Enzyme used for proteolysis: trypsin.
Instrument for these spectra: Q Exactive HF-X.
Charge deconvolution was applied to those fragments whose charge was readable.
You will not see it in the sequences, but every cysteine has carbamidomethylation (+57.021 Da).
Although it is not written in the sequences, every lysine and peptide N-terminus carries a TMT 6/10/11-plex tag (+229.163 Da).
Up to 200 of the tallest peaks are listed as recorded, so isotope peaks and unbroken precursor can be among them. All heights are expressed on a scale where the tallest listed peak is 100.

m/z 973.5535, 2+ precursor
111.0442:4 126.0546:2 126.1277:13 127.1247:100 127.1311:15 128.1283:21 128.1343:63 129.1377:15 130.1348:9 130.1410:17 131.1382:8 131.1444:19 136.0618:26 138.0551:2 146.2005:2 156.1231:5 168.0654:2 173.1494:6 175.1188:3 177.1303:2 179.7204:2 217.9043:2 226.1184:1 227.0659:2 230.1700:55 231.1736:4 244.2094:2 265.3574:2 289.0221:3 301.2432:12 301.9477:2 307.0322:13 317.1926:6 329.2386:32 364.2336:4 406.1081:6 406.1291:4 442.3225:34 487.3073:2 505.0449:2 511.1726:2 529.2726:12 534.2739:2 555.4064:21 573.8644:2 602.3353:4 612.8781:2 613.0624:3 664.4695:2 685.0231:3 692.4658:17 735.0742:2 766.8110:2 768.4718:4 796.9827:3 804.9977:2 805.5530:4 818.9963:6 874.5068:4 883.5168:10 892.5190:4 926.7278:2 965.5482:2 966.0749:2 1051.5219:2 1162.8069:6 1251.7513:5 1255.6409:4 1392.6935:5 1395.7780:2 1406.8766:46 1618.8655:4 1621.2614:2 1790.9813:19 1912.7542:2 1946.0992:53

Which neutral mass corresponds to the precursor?
Computed: 1945.092 Da. Method: (m/z − 1.00728) × 2.

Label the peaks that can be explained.
126.1277 is reporter, 127.1247 is reporter, 127.1311 is reporter, 128.1283 is reporter, 128.1343 is reporter, 129.1377 is reporter, 130.1348 is reporter, 130.1410 is reporter, 131.1382 is reporter, 131.1444 is reporter, 230.1700 is cleaved tag, 231.1736 is cleaved tag isotope, 301.2432 is a1, 329.2386 is b1, 364.2336 is int(ILH), 442.3225 is b2, 555.4064 is b3, 602.3353 is int(KED), 664.4695 is a4, 692.4658 is b4, 805.5530 is b5, 874.5068 is b11-NH3++, 1162.8069 is b6, 1406.8766 is b8, 1946.0992 is prec

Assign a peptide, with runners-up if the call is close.
1. VILHLKEDQTEY - 0.98

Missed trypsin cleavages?
Yes; the enzyme missed 1, after K6.

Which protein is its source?
Heat shock protein HSP 90-alpha A2 (HSP90AA2P, Q14568), residues 186 to 197; it is shared, with other genes numbering 4.

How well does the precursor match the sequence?
By calculation the m/z is 973.5536, which means an error of -0.1 ppm.